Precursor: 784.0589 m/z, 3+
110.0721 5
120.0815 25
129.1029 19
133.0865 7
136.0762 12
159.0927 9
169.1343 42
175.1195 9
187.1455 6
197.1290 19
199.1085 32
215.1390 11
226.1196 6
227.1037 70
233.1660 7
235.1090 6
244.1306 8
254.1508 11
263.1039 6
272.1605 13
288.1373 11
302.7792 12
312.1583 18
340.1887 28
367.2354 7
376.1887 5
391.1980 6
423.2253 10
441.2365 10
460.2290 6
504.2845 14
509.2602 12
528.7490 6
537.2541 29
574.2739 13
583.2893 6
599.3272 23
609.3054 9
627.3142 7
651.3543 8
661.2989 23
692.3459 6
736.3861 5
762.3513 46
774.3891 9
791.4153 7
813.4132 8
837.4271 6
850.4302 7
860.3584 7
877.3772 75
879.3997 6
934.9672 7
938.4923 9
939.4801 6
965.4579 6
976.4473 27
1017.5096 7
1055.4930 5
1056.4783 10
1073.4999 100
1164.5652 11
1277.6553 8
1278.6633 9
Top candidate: PEITWFKDFLPVDTSNNNGR
Confidence: 99%
Mass error: +6.8 ppm
Share of listed intensity explained: 78%
Bonds covered: 15 of 19
Neutral mass: 2349.155 Da
Cleavage: one end was not made by the enzyme
Assignments:
  175.1195 y1
  460.2290 y4
  574.2739 y5
  661.2989 y6
  762.3513 y7
  877.3772 y8
  976.4473 y9
  1073.4999 y10
  537.2541 y10++
  227.1037 b2
  340.1887 b3
  441.2365 b4
  627.3142 b5
  774.3891 b6
  1017.5096 b8
  509.2602 b8++
  1164.5652 b9
  1277.6553 b10
  860.3584 y8-NH3
  1055.4930 y10-H2O
  1056.4783 y10-NH3
  528.7490 y10-NH3++
  423.2253 b4-H2O
  609.3054 b5-H2O
  199.1085 a2
  169.1343 internal-PV-CO
  187.1455 internal-IT-CO
  197.1290 internal-PV
  215.1390 internal-IT
  235.1090 internal-DF-CO
  244.1306 internal-KD
  263.1039 internal-DF
  288.1373 internal-TW
  312.1583 internal-PVD
  376.1887 internal-DFL
  391.1980 internal-FKD
  504.2845 internal-KDFL
  120.0815 imm(F)
  159.0927 imm(W)
  1278.6633 b10 isotope

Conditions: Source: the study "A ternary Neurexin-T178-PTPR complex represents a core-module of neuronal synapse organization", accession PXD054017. The study covers Mus musculus and Rattus norvegicus. Protein digestion was performed with trypsin. Fragmentation was done with HCD.